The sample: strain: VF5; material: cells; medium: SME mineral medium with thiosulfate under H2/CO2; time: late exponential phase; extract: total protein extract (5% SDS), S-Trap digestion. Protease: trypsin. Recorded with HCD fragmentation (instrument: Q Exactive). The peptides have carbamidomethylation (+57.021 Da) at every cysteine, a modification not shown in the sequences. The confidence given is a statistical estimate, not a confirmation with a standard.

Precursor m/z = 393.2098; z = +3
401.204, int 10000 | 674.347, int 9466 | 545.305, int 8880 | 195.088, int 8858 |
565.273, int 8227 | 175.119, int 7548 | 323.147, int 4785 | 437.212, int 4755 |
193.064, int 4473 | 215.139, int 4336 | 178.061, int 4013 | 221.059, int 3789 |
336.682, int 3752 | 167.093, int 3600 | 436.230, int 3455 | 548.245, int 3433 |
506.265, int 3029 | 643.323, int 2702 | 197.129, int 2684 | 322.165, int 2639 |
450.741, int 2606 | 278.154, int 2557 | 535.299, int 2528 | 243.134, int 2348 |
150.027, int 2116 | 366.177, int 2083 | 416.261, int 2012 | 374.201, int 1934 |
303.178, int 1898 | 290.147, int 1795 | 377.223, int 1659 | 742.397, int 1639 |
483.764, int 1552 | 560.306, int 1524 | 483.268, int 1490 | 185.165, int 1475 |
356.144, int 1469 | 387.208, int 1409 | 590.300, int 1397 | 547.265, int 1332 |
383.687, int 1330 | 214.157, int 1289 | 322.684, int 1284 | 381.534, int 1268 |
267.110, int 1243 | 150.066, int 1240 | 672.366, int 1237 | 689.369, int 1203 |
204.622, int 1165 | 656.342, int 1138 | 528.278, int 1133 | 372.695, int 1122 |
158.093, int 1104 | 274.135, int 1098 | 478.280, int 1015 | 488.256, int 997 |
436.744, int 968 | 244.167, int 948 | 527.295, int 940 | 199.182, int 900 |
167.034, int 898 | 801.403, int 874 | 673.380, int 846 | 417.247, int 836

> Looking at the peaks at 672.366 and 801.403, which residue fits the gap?
Between the peaks lies a gap of 129.037, matching glutamate (E), for which the residue mass is 129.043.

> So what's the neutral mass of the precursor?
1176.608 Da, which is the difference m/z − 1.00728 multiplied by 3.

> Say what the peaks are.
| m/z | ion |
|---|---|
| 278.154 | y2 +MK |
| 377.223 | y3 +V |
| 506.265 | y4 +E |
| 643.323 | y5 +H |
| 322.165 | y5 2+ |
| 742.397 | y6 +V |
| 374.201 | y9 3+ +HQI |
| 195.088 | b2 +GH |
| 323.147 | b3 +Q |
| 436.230 | b4 +I |
| 535.299 | b5 +V |
| 672.366 | b6 +H |
| 336.682 | b6 2+ |
| 801.403 | b7 +E |
| 401.204 | b7 2+ |
| 450.741 | b8 2+ +V |
| 488.256 | y4-H2O |
| 483.268 | y8-H2O 2+ |
| 483.764 | y8-NH3 2+ |
| 167.093 | a2 |
| 387.208 | parent-H2O 3+ |
| 366.177 | VHE internal |
| 478.280 | HQIV internal |

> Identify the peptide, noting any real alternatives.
{"GHQIVHEVMK": "99%"}